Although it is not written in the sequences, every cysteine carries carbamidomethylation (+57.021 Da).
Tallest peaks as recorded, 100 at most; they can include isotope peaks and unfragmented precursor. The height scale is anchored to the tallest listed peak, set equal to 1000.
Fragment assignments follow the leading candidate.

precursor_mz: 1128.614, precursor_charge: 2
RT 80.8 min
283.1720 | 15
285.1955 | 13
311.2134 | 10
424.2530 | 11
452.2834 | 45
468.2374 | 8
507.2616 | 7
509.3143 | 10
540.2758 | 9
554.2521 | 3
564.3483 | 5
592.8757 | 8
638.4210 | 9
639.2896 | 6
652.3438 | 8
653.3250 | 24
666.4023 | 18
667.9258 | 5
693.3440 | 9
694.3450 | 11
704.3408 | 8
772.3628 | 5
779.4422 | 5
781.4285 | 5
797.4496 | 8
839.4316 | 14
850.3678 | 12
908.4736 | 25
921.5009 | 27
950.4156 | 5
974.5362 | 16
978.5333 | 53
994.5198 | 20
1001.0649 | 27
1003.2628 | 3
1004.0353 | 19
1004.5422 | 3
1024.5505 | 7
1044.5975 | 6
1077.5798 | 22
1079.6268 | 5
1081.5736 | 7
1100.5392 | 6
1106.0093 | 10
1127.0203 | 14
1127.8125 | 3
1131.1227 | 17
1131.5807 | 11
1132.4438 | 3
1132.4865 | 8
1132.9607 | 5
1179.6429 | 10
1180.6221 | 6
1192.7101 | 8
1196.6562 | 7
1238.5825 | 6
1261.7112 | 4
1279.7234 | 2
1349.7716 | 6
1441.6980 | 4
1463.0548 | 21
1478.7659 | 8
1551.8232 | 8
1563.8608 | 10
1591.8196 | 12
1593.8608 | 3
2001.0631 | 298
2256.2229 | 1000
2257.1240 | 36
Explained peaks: 564.3483 -> y4, 921.5009 -> y7 +DIE, 978.5333 -> y8 +G, 1077.5798 -> y9 +V, 1261.7112 -> y11 +AI, 1591.8196 -> y14 +NES, 2001.0631 -> y19, 452.2834 -> b5, 509.3143 -> b6 +G, 779.4422 -> b9 +GVN, 908.4736 -> b10 +E, 1179.6429 -> b13 +SAI, 1563.8608 -> b17, 2256.2229 -> precursor
Candidates, best first:
1) VGVPVGGVNESAIVGDIEILYR 90%
Modified residues: none
Elemental formula: C101H166N26O32
Intensity explained: 74%
Cleavages seen: 12 of 21
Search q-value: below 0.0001
Observed mass: 2255.213 Da
Residues whose order the peaks leave open: V1-V3, P4-V5, G7-V8, A12-I13, D16-I17, I19-R22

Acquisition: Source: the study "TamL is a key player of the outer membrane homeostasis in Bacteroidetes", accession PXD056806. Source species: Flavobacterium johnsoniae. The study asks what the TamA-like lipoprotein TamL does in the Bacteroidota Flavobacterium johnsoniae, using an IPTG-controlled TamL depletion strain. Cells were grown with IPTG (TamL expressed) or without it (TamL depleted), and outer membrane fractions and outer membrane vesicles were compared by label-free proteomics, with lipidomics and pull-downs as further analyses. Sample conditions: medium: CYE medium. Digestion enzyme: trypsin. Instrument = timsTOF Pro.